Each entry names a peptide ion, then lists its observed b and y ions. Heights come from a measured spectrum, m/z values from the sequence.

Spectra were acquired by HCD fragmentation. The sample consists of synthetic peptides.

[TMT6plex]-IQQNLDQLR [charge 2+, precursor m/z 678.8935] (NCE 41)
175.12 = 80 = y1
288.20 = 14 = y2
343.25 = 51 = b1
416.26 = 100 = y3
471.31 = 50 = b2
531.29 = 10 = y4
599.37 = 32 = b3
644.37 = 6 = y5
713.41 = 41 = b4
758.42 = 8 = y6
826.50 = 7 = b5
886.47 = 6 = y7
941.53 = 33 = b6
1014.53 = 14 = y8
1069.58 = 6 = b7

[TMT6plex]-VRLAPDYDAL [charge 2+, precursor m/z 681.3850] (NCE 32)
132.10 = 5 = y1
203.14 = 7 = y2
329.24 = 37 = b1
383.76 = 1 = b5²⁺
441.27 = 58 = b6²⁺
485.34 = 1 = b2
522.81 = 4 = b7²⁺
580.32 = 100 = b8²⁺
615.84 = 25 = b9²⁺
669.46 = 4 = b4
693.31 = 2 = y6
881.54 = 3 = b6
1044.60 = 1 = b7
1159.63 = 4 = b8
1230.67 = 1 = b9

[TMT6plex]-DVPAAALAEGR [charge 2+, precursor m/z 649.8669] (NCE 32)
175.12 = 12 = y1
232.14 = 48 = y2
344.19 = 3 = y7²⁺
345.20 = 67 = b1
361.18 = 3 = y3
428.24 = 2 = y9²⁺
432.22 = 3 = y4
444.27 = 58 = b2
541.32 = 3 = b3
545.30 = 3 = y5
612.36 = 9 = b4
616.34 = 6 = y6
683.39 = 15 = b5
687.38 = 5 = y7
754.43 = 37 = b6
758.42 = 6 = y8
855.47 = 100 = y9
867.51 = 17 = b7
938.55 = 13 = b8
954.54 = 42 = y10
1067.59 = 22 = b9
1124.61 = 7 = b10

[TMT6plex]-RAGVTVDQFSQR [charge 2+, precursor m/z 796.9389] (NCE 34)
175.12 = 37 = y1
303.18 = 4 = y2
386.27 = 22 = b1
390.21 = 3 = y3
457.31 = 2 = b2
464.77 = 18 = b7²⁺
514.33 = 2 = b3
528.80 = 12 = b8²⁺
602.34 = 7 = b9²⁺
613.40 = 2 = b4
645.85 = 5 = b10²⁺
665.34 = 100 = y5
709.88 = 15 = b11²⁺
714.45 = 2 = b5
813.51 = 4 = b6
928.54 = 78 = b7
980.48 = 3 = y8
1056.60 = 4 = b8
1136.57 = 6 = y10
1207.61 = 18 = y11
1418.76 = 10 = b11

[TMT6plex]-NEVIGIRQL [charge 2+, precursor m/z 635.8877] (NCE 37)
132.10 = 5 = y1
260.16 = 5 = y2
344.21 = 26 = b1
416.26 = 14 = y3
473.26 = 82 = b2
506.31 = 96 = b7²⁺
570.34 = 27 = b8²⁺
572.32 = 96 = b3
586.37 = 33 = y5
685.41 = 67 = b4
699.45 = 25 = y6
742.43 = 100 = b5
798.52 = 38 = y7
855.51 = 35 = b6
927.56 = 25 = y8

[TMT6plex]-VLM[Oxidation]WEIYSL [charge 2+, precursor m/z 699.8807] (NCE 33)
132.10 = 11 = y1
219.13 = 53 = y2
329.24 = 7 = b1
382.20 = 13 = y3
442.32 = 12 = b2
495.28 = 2 = y4
589.36 = 67 = b3
775.44 = 40 = b4
904.48 = 100 = b5
1017.56 = 62 = b6
1180.63 = 9 = b7